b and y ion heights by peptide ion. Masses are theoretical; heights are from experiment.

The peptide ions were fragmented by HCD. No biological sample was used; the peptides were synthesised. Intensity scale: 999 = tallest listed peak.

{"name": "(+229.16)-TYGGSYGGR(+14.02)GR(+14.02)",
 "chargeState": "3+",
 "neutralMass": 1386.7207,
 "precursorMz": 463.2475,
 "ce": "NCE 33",
 "mass_to_charge": [189.135, 246.156, 265.662, 331.218, 347.193, 390.709, 419.220, 447.731, 494.281, 529.262, 530.316, 551.303, 571.793, 600.304, 608.324, 695.356],
 "I": [420, 190, 90, 300, 150, 80, 90, 390, 130, 789, 130, 240, 130, 120, 789, 999],
 "ann": ["y_1", "y_2", "y_5++", "b_1", "y_6++", "y_7++", "y_8++", "y_9++", "b_2", "y_10++", "y_5", "b_3", "b_9++", "b_10++", "b_4", "b_5"]}

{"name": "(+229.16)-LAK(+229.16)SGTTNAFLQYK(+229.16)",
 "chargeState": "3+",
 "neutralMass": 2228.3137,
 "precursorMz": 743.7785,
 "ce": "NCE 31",
 "mass_to_charge": [334.202, 343.254, 376.276, 386.278, 414.291, 429.794, 458.305, 508.829, 539.339, 559.353, 616.374, 651.893, 667.398, 725.427, 771.549, 780.482, 781.969, 845.998, 908.522, 927.550, 944.041, 998.587, 1016.650, 1112.630, 1117.698, 1213.678, 1231.741, 1302.778, 1371.747, 1449.847, 1562.931],
 "I": [19, 111, 314, 55, 37, 37, 55, 111, 500, 148, 555, 906, 611, 999, 19, 462, 592, 426, 55, 407, 166, 130, 37, 92, 19, 55, 55, 55, 19, 55, 37],
 "ann": ["y_3++", "b_1", "y_1", "b_3++", "b_2", "b_4++", "b_5++", "b_6++", "y_2", "b_7++", "b_8++", "b_9++", "y_3", "b_10++", "b_3", "y_4", "b_11++", "b_12++", "y_12++", "y_5", "y_13++", "y_6", "b_6", "y_7", "b_7", "y_8", "b_8", "b_9", "y_10", "b_10", "b_11"]}

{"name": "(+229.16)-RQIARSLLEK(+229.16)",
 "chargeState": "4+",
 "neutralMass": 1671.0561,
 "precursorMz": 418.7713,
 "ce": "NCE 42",
 "mass_to_charge": [193.639, 257.669, 285.522, 314.211, 314.533, 349.729, 352.228, 376.276, 386.271, 389.922, 427.780, 432.936, 471.296, 487.813, 505.318, 514.330, 523.332, 527.838, 579.874, 584.380, 618.402, 627.414, 643.903, 648.901, 698.451, 731.486, 818.518],
 "I": [130, 70, 170, 70, 70, 90, 40, 609, 90, 20, 50, 30, 40, 20, 999, 60, 80, 50, 50, 40, 140, 20, 50, 70, 40, 20, 20],
 "ann": ["b_1++", "b_2++", "b_5+++", "b_3++", "b_6+++", "b_4++", "b_7+++", "y_1", "b_1", "b_8+++", "b_5++", "b_9+++", "b_6++", "y_6++", "y_2", "b_2", "y_7++", "b_7++", "y_8++", "b_8++", "y_3", "b_3", "y_9++", "b_9++", "b_4", "y_4", "y_5"]}

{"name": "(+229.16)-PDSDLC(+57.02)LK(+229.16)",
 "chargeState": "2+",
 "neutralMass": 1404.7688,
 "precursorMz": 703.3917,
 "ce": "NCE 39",
 "mass_to_charge": [376.276, 442.250, 489.360, 529.282, 644.309, 649.390, 757.393, 762.474, 877.501, 917.424, 964.534, 1030.508, 1079.560],
 "I": [689, 959, 290, 90, 999, 370, 220, 579, 70, 300, 310, 100, 70],
 "ann": ["y_1", "b_2", "y_2", "b_3", "b_4", "y_3", "b_5", "y_4", "y_5", "b_6", "y_6", "b_7", "y_7"]}

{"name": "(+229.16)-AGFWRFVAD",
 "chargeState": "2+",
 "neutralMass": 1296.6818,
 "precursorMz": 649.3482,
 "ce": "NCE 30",
 "mass_to_charge": [205.082, 301.207, 304.150, 358.229, 424.242, 497.777, 505.297, 547.311, 582.829, 607.320, 691.377, 793.399, 940.468, 997.489],
 "I": [140, 160, 30, 40, 390, 130, 170, 350, 999, 60, 70, 70, 40, 120],
 "ann": ["y_2", "b_1", "y_3", "b_2", "b_5++", "b_6++", "b_3", "b_7++", "b_8++", "y_5", "b_4", "y_6", "y_7", "y_8"]}

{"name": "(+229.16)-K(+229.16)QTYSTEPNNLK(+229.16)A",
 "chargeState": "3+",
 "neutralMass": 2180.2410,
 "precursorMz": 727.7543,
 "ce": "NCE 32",
 "mass_to_charge": [294.218, 358.247, 408.771, 443.271, 447.313, 490.302, 507.793, 533.818, 560.397, 584.342, 587.428, 648.864, 674.440, 697.390, 715.487, 754.411, 788.483, 811.433, 867.975, 885.536, 979.598, 1014.578, 1066.630, 1115.626, 1167.677, 1202.658, 1296.720],
 "I": [20, 30, 100, 330, 190, 130, 10, 160, 80, 170, 20, 999, 90, 70, 10, 90, 70, 90, 40, 410, 20, 90, 20, 20, 10, 30, 70],
 "ann": ["b_1++", "b_2++", "b_3++", "y_6++", "y_2", "b_4++", "y_7++", "b_5++", "y_3", "b_6++", "b_1", "b_7++", "y_4", "b_8++", "b_2", "b_9++", "y_5", "b_10++", "b_11++", "y_6", "b_4", "y_7", "b_5", "y_8", "b_6", "y_9", "b_7"]}

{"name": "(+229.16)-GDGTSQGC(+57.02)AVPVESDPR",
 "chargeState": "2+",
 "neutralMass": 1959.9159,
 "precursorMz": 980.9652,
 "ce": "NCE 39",
 "mass_to_charge": [175.119, 272.172, 287.192, 402.219, 560.288, 647.320, 775.378, 799.394, 832.400, 992.430, 1063.468, 1162.536, 1689.759],
 "I": [110, 999, 10, 70, 20, 10, 20, 20, 10, 30, 60, 50, 10],
 "ann": ["y_1", "y_2", "b_1", "b_2", "b_4", "b_5", "b_6", "y_7", "b_7", "b_8", "b_9", "b_10", "b_15"]}

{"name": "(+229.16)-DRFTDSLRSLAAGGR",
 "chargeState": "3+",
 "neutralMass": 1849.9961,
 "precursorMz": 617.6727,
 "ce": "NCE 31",
 "mass_to_charge": [175.119, 345.197, 360.199, 431.236, 432.724, 494.288, 544.320, 602.326, 610.833, 631.352, 675.860, 753.910, 781.928, 838.950, 864.441],
 "I": [187, 62, 21, 42, 62, 999, 42, 62, 62, 104, 42, 42, 42, 83, 208],
 "ann": ["y_1", "b_1", "y_4", "y_5", "b_5++", "y_10++", "y_6", "y_12++", "b_8++", "y_7", "y_13++", "y_14++", "b_12++", "b_14++", "b_5"]}

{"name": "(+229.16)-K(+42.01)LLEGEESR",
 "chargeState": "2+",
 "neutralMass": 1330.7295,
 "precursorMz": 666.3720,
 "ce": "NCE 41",
 "mass_to_charge": [175.119, 262.151, 391.194, 400.276, 513.360, 520.236, 577.258, 626.444, 706.300, 755.486, 812.508, 819.384, 932.468, 941.551, 1157.625],
 "I": [639, 869, 280, 999, 480, 20, 340, 250, 60, 150, 110, 70, 70, 70, 100],
 "ann": ["y_1", "y_2", "y_3", "b_1", "b_2", "y_4", "y_5", "b_3", "y_6", "b_4", "b_5", "y_7", "y_8", "b_6", "b_8"]}

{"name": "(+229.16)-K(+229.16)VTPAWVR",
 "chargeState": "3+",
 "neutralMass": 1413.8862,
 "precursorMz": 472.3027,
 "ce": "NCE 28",
 "mass_to_charge": [175.119, 274.187, 294.218, 314.682, 343.752, 394.276, 442.802, 460.267, 478.321, 531.304, 571.360, 587.428, 620.895, 628.357, 686.497, 729.404, 787.544, 828.473, 955.634, 1141.713],
 "I": [649, 30, 240, 50, 220, 519, 20, 40, 999, 50, 659, 40, 230, 460, 20, 150, 50, 150, 100, 20],
 "ann": ["y_1", "y_2", "b_1++", "y_5++", "b_2++", "b_3++", "b_4++", "y_3", "b_5++", "y_4", "b_6++", "b_1", "b_7++", "y_5", "b_2", "y_6", "b_3", "y_7", "b_5", "b_6"]}

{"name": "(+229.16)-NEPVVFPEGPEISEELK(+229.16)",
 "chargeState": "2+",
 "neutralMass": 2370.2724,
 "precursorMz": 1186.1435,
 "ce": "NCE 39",
 "mass_to_charge": [344.213, 376.276, 473.256, 489.360, 570.308, 618.402, 669.377, 728.890, 747.445, 768.445, 802.424, 834.477, 915.514, 947.561, 1076.604, 1141.609, 1173.656, 1198.631, 1230.678, 1359.720, 1424.726, 1456.773, 1603.842, 1702.910],
 "I": [509, 460, 999, 280, 310, 170, 679, 30, 90, 609, 10, 230, 280, 80, 10, 40, 80, 20, 170, 40, 10, 260, 60, 20],
 "ann": ["b_1", "y_1", "b_2", "y_2", "b_3", "y_3", "b_4", "y_11++", "y_4", "b_5", "y_12++", "y_5", "b_6", "y_6", "y_7", "b_8", "y_8", "b_9", "y_9", "y_10", "b_11", "y_11", "y_12", "y_13"]}

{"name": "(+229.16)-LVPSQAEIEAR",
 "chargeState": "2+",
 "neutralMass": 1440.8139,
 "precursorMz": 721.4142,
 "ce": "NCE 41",
 "mass_to_charge": [175.119, 246.156, 343.254, 375.199, 442.323, 488.283, 617.325, 626.407, 688.362, 754.466, 816.421, 825.503, 903.453, 954.546, 1000.506, 1067.630, 1099.574],
 "I": [310, 480, 999, 40, 490, 150, 30, 40, 50, 70, 20, 50, 50, 80, 320, 10, 80],
 "ann": ["y_1", "y_2", "b_1", "y_3", "b_2", "y_4", "y_5", "b_4", "y_6", "b_5", "y_7", "b_6", "y_8", "b_7", "y_9", "b_8", "y_10"]}